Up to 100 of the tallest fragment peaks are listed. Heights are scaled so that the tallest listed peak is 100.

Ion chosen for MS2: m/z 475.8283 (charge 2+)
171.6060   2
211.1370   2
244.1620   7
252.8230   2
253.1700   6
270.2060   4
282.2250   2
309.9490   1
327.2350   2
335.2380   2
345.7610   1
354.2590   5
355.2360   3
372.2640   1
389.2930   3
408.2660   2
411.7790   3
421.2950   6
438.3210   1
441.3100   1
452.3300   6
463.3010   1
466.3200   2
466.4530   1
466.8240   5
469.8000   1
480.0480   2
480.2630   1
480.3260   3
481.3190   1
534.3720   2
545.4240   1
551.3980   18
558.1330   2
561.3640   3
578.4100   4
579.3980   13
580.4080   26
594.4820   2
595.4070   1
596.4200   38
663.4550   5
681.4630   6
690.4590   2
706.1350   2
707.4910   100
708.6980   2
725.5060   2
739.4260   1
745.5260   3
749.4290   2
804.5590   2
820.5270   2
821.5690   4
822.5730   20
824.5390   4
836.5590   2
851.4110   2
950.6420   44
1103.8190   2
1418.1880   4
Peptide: LRIVPKPK
Posterior probability: 0.50
Other possibilities: LRIVKPPK (0.10)
Measured neutral mass: 949.642 Da
Fragment ions (top candidate): 707.4910 is b6, 551.3980 is a5, 579.3980 is b5, 244.1620 is y2, 253.1700 is b2-NH3, 681.4630 is y6, 466.8240 is prec-H2O^2+, 355.2360 is y3-NH3, 820.5270 is y7-NH3, 690.4590 is b6-NH3, 804.5590 is b7, 372.2640 is y3

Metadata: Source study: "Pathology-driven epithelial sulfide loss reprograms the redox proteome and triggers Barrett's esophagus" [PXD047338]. Sample species: Homo sapiens. Recorded for this sample: material: esophageal biopsy. The protease used was trypsin. The instrument was timsTOF Pro 2.